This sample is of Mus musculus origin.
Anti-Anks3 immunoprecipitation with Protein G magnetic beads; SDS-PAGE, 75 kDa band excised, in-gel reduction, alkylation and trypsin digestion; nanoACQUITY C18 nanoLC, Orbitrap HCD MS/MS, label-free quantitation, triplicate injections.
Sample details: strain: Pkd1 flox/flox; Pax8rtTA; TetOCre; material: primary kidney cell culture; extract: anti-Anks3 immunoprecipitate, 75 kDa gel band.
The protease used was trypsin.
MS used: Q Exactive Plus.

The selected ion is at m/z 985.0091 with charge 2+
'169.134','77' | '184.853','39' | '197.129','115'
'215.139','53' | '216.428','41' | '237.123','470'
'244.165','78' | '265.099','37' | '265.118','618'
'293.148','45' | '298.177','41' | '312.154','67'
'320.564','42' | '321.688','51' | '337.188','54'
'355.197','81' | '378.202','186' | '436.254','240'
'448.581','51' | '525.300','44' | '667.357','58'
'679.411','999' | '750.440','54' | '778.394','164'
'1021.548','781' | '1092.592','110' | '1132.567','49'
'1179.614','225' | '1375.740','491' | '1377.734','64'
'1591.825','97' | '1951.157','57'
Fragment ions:
- y2 +PK, 244.165
- y6, 679.411
- y7 +A, 750.440
- y9 +PC(+71.04), 1021.548
- y10 +A, 1092.592
- y11 +S, 1179.614
- y13 +PV, 1375.740
- y15 +TD, 1591.825
- b2 +TY, 265.118
- b3 +I, 378.202
- y3-NH3, 355.197
- a2, 237.123
- int(PV-CO), 169.134
- int(PV), 197.129
- int(IT), 215.139
- int(DPV), 312.154
- int(PPLQ), 436.254
Interpretation: TYITDPVSAPC(+71.04)APPLQPK
P(correct): 0.75
Competing matches: n/a